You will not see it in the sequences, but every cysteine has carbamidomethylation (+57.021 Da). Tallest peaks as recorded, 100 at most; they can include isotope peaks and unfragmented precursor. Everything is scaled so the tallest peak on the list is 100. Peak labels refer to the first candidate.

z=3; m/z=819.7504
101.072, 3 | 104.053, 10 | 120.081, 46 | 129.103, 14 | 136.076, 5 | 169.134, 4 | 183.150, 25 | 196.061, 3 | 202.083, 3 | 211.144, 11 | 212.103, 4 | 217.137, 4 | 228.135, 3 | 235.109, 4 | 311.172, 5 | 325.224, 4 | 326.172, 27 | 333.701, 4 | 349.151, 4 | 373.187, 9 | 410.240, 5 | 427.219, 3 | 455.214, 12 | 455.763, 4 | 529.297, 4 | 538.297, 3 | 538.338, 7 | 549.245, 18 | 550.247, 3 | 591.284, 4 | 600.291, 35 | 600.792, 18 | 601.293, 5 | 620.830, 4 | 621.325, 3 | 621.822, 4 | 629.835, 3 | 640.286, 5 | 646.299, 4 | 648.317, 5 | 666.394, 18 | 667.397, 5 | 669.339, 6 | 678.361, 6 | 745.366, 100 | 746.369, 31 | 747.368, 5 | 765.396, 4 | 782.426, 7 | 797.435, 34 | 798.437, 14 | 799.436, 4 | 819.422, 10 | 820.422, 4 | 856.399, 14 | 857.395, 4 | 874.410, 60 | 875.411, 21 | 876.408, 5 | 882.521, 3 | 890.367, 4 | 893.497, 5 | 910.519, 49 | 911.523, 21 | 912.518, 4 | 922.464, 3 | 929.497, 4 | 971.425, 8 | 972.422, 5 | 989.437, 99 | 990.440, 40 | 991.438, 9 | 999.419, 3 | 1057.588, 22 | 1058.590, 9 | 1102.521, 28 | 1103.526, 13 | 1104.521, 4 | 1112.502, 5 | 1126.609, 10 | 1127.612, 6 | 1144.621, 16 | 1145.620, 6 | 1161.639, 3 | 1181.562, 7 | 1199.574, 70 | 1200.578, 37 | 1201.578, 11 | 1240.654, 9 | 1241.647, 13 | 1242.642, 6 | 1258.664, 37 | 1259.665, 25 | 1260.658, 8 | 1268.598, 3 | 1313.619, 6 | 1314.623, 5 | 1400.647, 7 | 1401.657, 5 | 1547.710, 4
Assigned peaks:
| m/z | ion |
|---|---|
| 549.25 | y4 |
| 648.32 | y5 |
| 745.37 | y6 |
| 373.19 | y6 2+ |
| 874.41 | y7 |
| 989.44 | y8 |
| 1102.52 | y9 |
| 1199.57 | y10 |
| 600.29 | y10 2+ |
| 1313.62 | y11 |
| 1400.65 | y12 |
| 1547.71 | y13 |
| 325.22 | b3 |
| 538.34 | b5 |
| 666.39 | b6 |
| 333.70 | b6 2+ |
| 797.44 | b7 |
| 910.52 | b8 |
| 455.76 | b8 2+ |
| 1057.59 | b9 |
| 529.30 | b9 2+ |
| 1144.62 | b10 |
| 1258.66 | b11 |
| 629.84 | b11 2+ |
| 678.36 | b12 2+ |
| 856.40 | y7-H2O |
| 971.43 | y8-H2O |
| 1181.56 | y10-H2O |
| 591.28 | y10-H2O 2+ |
| 893.50 | b8-NH3 |
| 1126.61 | b10-H2O |
| 1240.65 | b11-H2O |
| 1241.65 | b11-NH3 |
| 620.83 | b11-H2O 2+ |
| 882.52 | a8 |
| 183.15 | internal PL-CO |
| 202.08 | internal SN |
| 211.14 | internal PL |
| 212.10 | internal NP |
| 228.14 | internal VQ |
| 235.11 | internal FS |
| 311.17 | internal PVN |
| 326.17 | internal PLD |
| 349.15 | internal FSN |
| 410.24 | internal PVNV |
| 455.21 | internal PLDE |
| 538.30 | internal PVNVQ |
| 669.34 | internal PVNVQM |
| 101.07 | Imm-Q |
| 104.05 | Imm-M |
| 120.08 | Imm-F |
| 550.25 | y4 13C |
| 600.79 | y10 2+ 13C |
| 601.29 | y10 2+ 13C2 |
| 667.40 | b6 13C |
| 746.37 | y6 13C |
| 747.37 | y6 13C2 |
| 798.44 | b7 13C |
| 799.44 | b7 13C2 |
| 857.40 | y7-H2O 13C |
| 875.41 | y7 13C |
| 876.41 | y7 13C2 |
| 911.52 | b8 13C |
| 972.42 | y8-H2O 13C |
| 990.44 | y8 13C |
| 991.44 | y8 13C2 |
| 1058.59 | b9 13C |
| 1103.53 | y9 13C |
| 1104.52 | y9 13C2 |
| 1127.61 | b10-H2O 13C |
| 1145.62 | b10 13C |
| 1200.58 | y10 13C |
| 1201.58 | y10 13C2 |
| 1242.64 | b11-NH3 13C |
| 1259.67 | b11 13C |
| 1260.66 | b11 13C2 |
| 1314.62 | y11 13C |
| 1401.66 | y12 13C |
Ranked matches:
  KPVNVQMLFSNPLDEPVRDCV (confidence 0.99)
Mods: only the fixed ones
Explained intensity: 92%
Precursor neutral mass: 2456.229 Da
Residues whose order the peaks leave open: K1-V3, N4-V5, R18-V21

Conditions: The sample was sourced from Homo sapiens. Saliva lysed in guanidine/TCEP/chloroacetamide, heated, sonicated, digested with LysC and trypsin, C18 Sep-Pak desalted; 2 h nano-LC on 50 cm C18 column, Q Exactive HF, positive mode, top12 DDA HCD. Recorded for this sample: material: stimulated saliva; extract: LysC and trypsin digest; method: nano-LC C18 reversed phase, Q Exactive HF, top12 DDA HCD. Fragmentation was carried out by HCD.